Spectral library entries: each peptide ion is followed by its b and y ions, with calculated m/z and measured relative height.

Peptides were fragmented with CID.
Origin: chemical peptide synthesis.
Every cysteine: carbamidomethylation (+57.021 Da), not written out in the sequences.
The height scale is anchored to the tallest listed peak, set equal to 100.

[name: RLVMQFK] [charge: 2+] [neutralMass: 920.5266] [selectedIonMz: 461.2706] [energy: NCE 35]
# Peak m/z, INTENSITY, label
147.113, 12, y1
270.192, 2, b2
277.144, 4, y4^2
294.181, 31, y2
314.684, 3, b5^2
369.261, 17, b3
388.218, 2, b6^2
422.240, 4, y3
500.301, 32, b4
553.280, 8, y4
628.360, 100, b5
652.349, 5, y5
765.433, 7, y6
775.428, 63, b6
//

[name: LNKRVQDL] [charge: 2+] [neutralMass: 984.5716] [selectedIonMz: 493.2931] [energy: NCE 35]
# Peak m/z, INTENSITY, label
228.134, 8, b2
247.129, 5, y2
356.229, 6, b3
370.232, 6, b6^2
375.187, 2, y3
379.730, 12, y6^2
427.746, 65, b7^2
436.751, 100, y7^2
474.256, 2, y4
512.330, 7, b4
611.399, 7, b5
630.357, 13, y5
739.457, 10, b6
758.452, 16, y6
854.484, 2, b7
872.495, 3, y7
//

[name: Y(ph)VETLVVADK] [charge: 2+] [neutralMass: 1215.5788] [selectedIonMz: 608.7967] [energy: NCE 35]
# Peak m/z, INTENSITY, label
262.140, 11, y2
333.177, 49, y3
343.105, 35, b2
432.245, 82, y4
472.148, 12, b3
487.282, 4, y9^2
531.314, 100, y5
573.196, 24, b4
644.398, 28, y6
686.280, 46, b5
745.445, 50, y7
785.348, 72, b6
874.488, 71, y8
884.417, 52, b7
955.454, 18, b8
973.556, 2, y9
1070.481, 12, b9
//

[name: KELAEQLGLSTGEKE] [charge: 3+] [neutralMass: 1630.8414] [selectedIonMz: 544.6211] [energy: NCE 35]
# Peak m/z, INTENSITY, label
276.155, 5, y2
325.653, 3, y6^2
382.195, 5, y7^2
405.198, 5, y3
406.729, 11, b7^2
410.706, 5, y8^2
435.240, 7, b8^2
442.266, 5, b4
462.219, 30, y4
467.248, 3, y9^2
491.782, 26, b9^2
531.277, 3, y10^2
535.298, 46, b10^2
563.267, 15, y5
571.309, 3, b5
585.822, 20, b11^2
595.799, 2, y11^2
614.333, 5, b12^2
631.317, 3, y12^2
650.299, 20, y6
678.854, 16, b13^2
699.367, 10, b6
742.901, 100, b14^2
752.380, 8, y14^2
763.383, 7, y7
812.451, 5, b7
820.405, 10, y8
869.473, 5, b8
933.489, 2, y9
982.557, 3, b9
//

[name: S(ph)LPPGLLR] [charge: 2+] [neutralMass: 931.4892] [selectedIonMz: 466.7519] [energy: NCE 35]
# Peak m/z, INTENSITY, label
281.090, 5, b2
288.203, 6, y2
326.711, 100, y6^2
378.142, 2, b3
458.309, 2, y4
555.361, 4, y5
645.301, 4, b6
652.414, 14, y6
//

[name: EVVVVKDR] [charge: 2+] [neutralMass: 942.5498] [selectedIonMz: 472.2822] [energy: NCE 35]
# Peak m/z, INTENSITY, label
175.119, 22, y1
229.118, 26, b2
259.158, 2, y4^2
290.146, 13, y2
308.692, 12, y5^2
327.713, 2, b6^2
328.187, 27, b3
358.227, 100, y6^2
385.226, 2, b7^2
407.761, 21, y7^2
418.241, 44, y3
427.255, 18, b4
517.309, 75, y4
526.324, 6, b5
616.378, 73, y5
715.446, 50, y6
769.445, 18, b7
//

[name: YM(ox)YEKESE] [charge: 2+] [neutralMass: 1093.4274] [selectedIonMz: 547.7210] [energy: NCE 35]
# Peak m/z, INTENSITY, label
235.092, 8, y2
246.619, 4, y4^2
311.106, 27, b2
466.189, 5, y7^2
474.169, 15, b3
492.230, 9, y4
603.212, 8, b4
621.273, 11, y5
731.307, 2, b5
784.336, 100, y6
860.349, 11, b6
931.371, 4, y7
947.382, 15, b7
//

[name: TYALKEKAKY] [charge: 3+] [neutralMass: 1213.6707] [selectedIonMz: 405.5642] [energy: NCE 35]
# Peak m/z, INTENSITY, label
182.081, 3, y1
265.118, 6, b2
336.155, 1, b3
383.727, 2, y6^2
440.269, 4, y7^2
475.787, 100, y8^2
517.306, 11, b9^2
557.319, 8, y9^2
//

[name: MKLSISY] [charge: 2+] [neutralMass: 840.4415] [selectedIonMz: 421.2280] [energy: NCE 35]
# Peak m/z, INTENSITY, label
182.081, 72, y1
260.143, 45, b2
269.113, 76, y2
330.691, 3, b6^2
355.708, 3, y6^2
373.227, 11, b3
382.197, 15, y3
460.259, 17, b4
469.229, 7, y4
573.343, 61, b5
582.313, 69, y5
660.375, 100, b6
710.408, 64, y6
//

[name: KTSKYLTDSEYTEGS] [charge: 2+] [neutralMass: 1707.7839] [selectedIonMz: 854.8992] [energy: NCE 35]
# Peak m/z, INTENSITY, label
292.114, 3, y3
317.182, 2, b3
393.162, 10, y4
411.740, 1, b7^2
445.277, 14, b4
469.253, 1, b8^2
556.225, 16, y5
577.290, 2, b10^2
608.340, 15, b5
658.822, 5, b11^2
685.268, 7, y6
696.812, 5, y12^2
709.346, 32, b12^2
721.424, 47, b6
740.328, 2, y13^2
772.300, 24, y7
773.867, 73, b13^2
790.852, 6, y14^2
802.378, 100, b14^2
822.472, 39, b7
887.326, 5, y8
937.499, 73, b8
988.374, 21, y9
1024.531, 13, b9
1101.458, 12, y10
1153.573, 37, b10
1264.522, 10, y11
1316.637, 46, b11
1392.617, 3, y12
1417.685, 18, b12
1479.649, 5, y13
1546.727, 1, b13
1580.696, 6, y14
//

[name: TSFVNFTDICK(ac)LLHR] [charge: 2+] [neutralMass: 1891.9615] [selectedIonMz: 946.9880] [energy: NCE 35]
# Peak m/z, INTENSITY, label
312.178, 12, y2
336.155, 5, b3
425.262, 22, y3
435.224, 3, b4
491.287, 1, y7^2
538.346, 20, y4
548.800, 2, y8^2
549.267, 3, b5
599.324, 3, y9^2
672.858, 6, y10^2
678.319, 7, b11^2
696.335, 11, b6
708.452, 21, y5
729.880, 32, y11^2
734.861, 2, b12^2
779.414, 36, y12^2
797.383, 6, b7
852.948, 38, y13^2
859.932, 2, b14^2
868.482, 74, y6
896.464, 9, y14^2
912.410, 19, b8
981.566, 71, y7
1025.494, 7, b9
1096.593, 56, y8
1185.525, 2, b10
1197.641, 100, y9
1344.709, 46, y10
1355.630, 3, b11
1458.752, 57, y11
1468.714, 6, b12
1557.821, 4, y12
1581.798, 6, b13
1718.857, 19, b14
//

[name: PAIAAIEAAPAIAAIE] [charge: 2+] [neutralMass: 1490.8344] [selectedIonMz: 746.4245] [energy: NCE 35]
# Peak m/z, INTENSITY, label
282.181, 1, b3
332.182, 5, y3
353.218, 3, b4
403.219, 12, y4
424.255, 10, b5
516.303, 4, y5
537.340, 40, b6
587.340, 3, y6
666.382, 47, b7
684.393, 97, y7
737.419, 55, b8
755.430, 19, y8
808.456, 100, b9
826.467, 10, y9
905.509, 3, b10
955.509, 30, y10
976.546, 10, b11
1068.594, 5, y11
1089.630, 53, b12
1160.667, 37, b13
1210.668, 1, y13
//